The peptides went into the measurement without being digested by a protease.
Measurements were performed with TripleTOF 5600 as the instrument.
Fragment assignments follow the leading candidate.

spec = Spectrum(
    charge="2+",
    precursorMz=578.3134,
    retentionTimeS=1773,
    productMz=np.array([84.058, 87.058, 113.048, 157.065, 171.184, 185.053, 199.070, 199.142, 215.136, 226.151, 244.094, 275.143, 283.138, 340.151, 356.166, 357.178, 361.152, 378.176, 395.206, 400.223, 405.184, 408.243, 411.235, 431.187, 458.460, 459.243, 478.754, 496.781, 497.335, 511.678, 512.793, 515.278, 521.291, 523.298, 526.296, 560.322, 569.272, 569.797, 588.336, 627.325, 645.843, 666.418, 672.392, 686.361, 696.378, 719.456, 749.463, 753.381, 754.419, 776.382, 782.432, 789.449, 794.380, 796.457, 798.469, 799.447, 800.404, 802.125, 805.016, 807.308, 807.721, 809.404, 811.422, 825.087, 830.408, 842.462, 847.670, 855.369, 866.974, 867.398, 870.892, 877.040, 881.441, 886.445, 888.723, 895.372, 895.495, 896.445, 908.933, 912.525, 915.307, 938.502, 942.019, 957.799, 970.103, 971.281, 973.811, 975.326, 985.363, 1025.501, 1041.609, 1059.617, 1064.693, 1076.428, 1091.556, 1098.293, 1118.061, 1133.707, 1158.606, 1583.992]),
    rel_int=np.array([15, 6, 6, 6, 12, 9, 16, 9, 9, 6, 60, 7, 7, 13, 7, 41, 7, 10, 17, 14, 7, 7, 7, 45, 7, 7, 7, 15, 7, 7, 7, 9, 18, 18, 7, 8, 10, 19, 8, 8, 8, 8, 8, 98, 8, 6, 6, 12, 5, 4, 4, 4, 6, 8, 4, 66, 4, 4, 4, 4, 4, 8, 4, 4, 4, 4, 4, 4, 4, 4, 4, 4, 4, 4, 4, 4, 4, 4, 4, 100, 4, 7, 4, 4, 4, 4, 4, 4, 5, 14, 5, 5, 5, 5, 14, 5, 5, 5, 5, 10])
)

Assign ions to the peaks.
{"y3 +RGY": 395.206, "y4 +K": 523.298, "y5 +Y": 686.361, "y6 +I": 799.447, "y6(2+)": 400.223, "y7 +L": 912.525, "y8(2+) +E": 521.291, "b2 +NE": 244.094, "b3 +L": 357.178, "y3-17": 378.176, "y6-17": 782.432, "y7-17": 895.495, "b3-17": 340.151, "prec-17(2+)": 569.797}

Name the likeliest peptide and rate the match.
NELIYKRGY [firm, 99%]

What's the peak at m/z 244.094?
m/z 244.094 is due to b2, that is, the first 2 residues (NE), charge 1+.

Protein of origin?
Large ribosomal subunit protein uL30 (RPL7, P18124), residues 151 to 159.

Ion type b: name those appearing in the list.
b2 and b3.